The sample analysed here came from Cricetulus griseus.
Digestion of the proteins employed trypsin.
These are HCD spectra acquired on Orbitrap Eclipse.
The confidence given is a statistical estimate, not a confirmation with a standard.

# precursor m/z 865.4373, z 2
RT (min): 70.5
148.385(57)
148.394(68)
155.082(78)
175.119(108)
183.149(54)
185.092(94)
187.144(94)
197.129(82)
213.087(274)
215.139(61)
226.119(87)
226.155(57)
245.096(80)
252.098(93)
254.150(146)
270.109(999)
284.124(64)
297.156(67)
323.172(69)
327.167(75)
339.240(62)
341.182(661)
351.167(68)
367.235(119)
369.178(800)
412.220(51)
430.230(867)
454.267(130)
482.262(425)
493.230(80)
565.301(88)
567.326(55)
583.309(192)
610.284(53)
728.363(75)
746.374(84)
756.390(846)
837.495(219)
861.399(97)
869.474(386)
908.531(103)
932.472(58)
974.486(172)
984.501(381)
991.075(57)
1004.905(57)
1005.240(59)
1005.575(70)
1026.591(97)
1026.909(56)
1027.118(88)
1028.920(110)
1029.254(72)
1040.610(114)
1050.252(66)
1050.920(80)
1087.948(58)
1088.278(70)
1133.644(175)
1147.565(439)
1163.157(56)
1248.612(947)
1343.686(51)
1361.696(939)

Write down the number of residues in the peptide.
Peptide length = 16 residues.

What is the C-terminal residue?
Lysine, i.e. K.

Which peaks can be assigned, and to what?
[(430.230, "y4"), (756.390, "y7"), (869.474, "y8"), (984.501, "y9"), (1147.565, "y10"), (1248.612, "y11"), (1361.696, "y12"), (213.087, "b2"), (270.109, "b3"), (369.178, "b4"), (482.262, "b5"), (583.309, "b6"), (746.374, "b7"), (861.399, "b8"), (974.486, "b9"), (412.220, "y4-H2O"), (1343.686, "y12-H2O"), (252.098, "b3-H2O"), (351.167, "b4-H2O"), (565.301, "b6-H2O"), (728.363, "b7-H2O"), (185.092, "a2"), (341.182, "a4"), (454.267, "a5"), (155.082, "PG internal"), (187.144, "IT-CO internal"), (197.129, "IT-H2O internal"), (215.139, "IT internal"), (226.119, "QP internal"), (254.150, "PGV internal"), (284.124, "PGE internal"), (327.167, "PTQ internal"), (367.235, "PGVI internal"), (493.230, "ITYD internal"), (610.284, "PTQPGE internal")]

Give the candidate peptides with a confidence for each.
DPGVITYDLPTQPGEK, probability 0.99

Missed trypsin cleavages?
No, none.